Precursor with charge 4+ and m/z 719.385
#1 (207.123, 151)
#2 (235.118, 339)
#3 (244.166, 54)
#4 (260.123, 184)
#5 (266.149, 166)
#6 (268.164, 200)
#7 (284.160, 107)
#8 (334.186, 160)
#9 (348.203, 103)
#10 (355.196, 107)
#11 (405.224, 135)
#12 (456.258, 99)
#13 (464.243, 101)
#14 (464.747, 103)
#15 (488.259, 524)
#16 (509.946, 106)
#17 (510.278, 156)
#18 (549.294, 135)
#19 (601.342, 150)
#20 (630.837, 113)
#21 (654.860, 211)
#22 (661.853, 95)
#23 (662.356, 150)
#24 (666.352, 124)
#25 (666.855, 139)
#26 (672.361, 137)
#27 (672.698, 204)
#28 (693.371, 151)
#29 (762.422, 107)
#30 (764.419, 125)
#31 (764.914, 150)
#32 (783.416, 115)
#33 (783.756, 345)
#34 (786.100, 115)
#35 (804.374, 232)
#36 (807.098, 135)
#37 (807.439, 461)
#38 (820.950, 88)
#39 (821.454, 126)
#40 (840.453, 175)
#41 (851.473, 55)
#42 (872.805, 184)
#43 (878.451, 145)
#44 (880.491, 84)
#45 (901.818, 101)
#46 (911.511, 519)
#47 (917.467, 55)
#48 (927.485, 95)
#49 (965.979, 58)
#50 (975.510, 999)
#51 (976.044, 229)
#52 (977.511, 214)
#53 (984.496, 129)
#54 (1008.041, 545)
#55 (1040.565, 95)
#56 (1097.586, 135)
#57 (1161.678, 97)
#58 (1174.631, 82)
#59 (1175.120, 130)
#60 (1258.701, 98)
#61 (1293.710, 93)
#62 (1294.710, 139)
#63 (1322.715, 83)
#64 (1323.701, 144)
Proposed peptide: TASPVAPVHPPIQWAPHLPGLM(ox)C(cam)LLR 90%
PTMs: oxidation on M22 and carbamidomethylation on C23 | Chemical formula: C132H208N36O32S2 | Calculated monoisotopic mass: 2873.5197 Da | Cleavages seen: 7 of 25 | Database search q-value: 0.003 | Protein match: Proline-, glutamic acid- and leucine-rich protein 1 (Pelp1, Q9DBD5) | Location: 49-74 | Measured neutral mass: 2873.511 Da | Residues the ladder does not order: T1-S3, P4-V5, P7-H9, P10-A15, P16-L18, G20-R26
Peak annotations:
878.451	y7
975.510	y8
488.259	y8²⁺
1322.715	y11
661.853	y11²⁺
1008.041	y17²⁺
672.361	y17³⁺
1174.631	y20²⁺
783.416	y20³⁺
807.098	y21³⁺
260.123	b3
666.352	b19³⁺
911.511	y8-CH4SO
456.258	y8-CH4SO²⁺
1258.701	y11-CH4SO
976.044	y17-CH4SO²⁺
266.149	int(SPV-H2O)
268.164	int(PVA)
284.160	int(SPV)
334.186	int(PVH)
348.203	int(PHL)
355.196	int(ASPV)
405.224	int(APVH)
601.342	int(PVAPVH)
693.371	int(PPIQWA)
662.356	y11²⁺ isotope
672.698	y17³⁺ isotope

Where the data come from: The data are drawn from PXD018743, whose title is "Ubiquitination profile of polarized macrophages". Species: Mus musculus. The study profiles protein ubiquitination in mouse macrophages polarized by different stimuli. Macrophages treated with PBS (control), LPS (pro-inflammatory) or IL-4 (alternative stimulation) were subjected to ubiquitin-remnant (K-ε-GG) peptide enrichment and label-free LC-MS/MS, one run per condition. Recorded for this sample: material: macrophages; treatment: interleukin-4; extract: K-ε-GG ubiquitin remnant peptide enrichment. Digested with trypsin. How were the spectra acquired? On Q Exactive, using HCD.